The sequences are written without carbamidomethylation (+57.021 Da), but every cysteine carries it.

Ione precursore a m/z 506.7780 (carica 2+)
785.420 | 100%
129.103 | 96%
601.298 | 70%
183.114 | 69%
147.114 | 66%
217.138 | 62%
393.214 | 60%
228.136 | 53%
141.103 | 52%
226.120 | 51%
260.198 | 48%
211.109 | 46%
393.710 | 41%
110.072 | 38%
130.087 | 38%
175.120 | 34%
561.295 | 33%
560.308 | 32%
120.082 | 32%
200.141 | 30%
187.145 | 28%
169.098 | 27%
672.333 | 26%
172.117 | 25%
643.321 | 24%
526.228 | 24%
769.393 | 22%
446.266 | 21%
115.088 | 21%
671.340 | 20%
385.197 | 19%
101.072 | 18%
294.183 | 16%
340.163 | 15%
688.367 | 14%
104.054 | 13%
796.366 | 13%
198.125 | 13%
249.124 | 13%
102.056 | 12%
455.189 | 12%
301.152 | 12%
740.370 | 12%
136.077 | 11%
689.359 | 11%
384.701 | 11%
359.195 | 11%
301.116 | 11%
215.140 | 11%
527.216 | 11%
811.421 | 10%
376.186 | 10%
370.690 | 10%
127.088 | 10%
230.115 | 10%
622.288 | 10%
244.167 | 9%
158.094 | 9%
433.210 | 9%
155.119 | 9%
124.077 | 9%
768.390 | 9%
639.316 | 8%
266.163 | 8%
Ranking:
- INPQNGELK	99%
Elemental formula: C43H73N13O15 | Theoretical neutral mass: 1011.5349 Da | Bonds covered: 6 of 8 | Taxon: Candida albicans | Neutral mass: 1011.541 Da | Order not shown by the fragments: I1-N2, G6-E7
Fragment annotation:
* 147.114 = y1+
* 260.198 = y2+
* 446.266 = y4+
* 560.308 = y5+
* 688.367 = y6+
* 785.420 = y7+
* 393.214 = y7++
* 228.136 = b2+
* 129.103 = y1-H2O+
* 130.087 = y1-NH3+
* 671.340 = y6-NH3+
* 768.390 = y7-NH3+
* 384.701 = y7-NH3++
* 211.109 = b2-NH3+
* 200.141 = a2+
* 301.116 = internal-NGE
* 340.163 = internal-NPQ
* 526.228 = internal-PQNGE
* 639.316 = internal-PQNGEL
* 101.072 = immonium Q
* 102.056 = immonium E

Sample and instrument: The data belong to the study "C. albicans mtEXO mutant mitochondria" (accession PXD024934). The sample comes from Candida albicans. Experimental condition: material: isolated mitochondria; extract: FASP trypsin digest. The proteins were cleaved with trypsin. Instrument: LTQ Orbitrap Elite, HCD.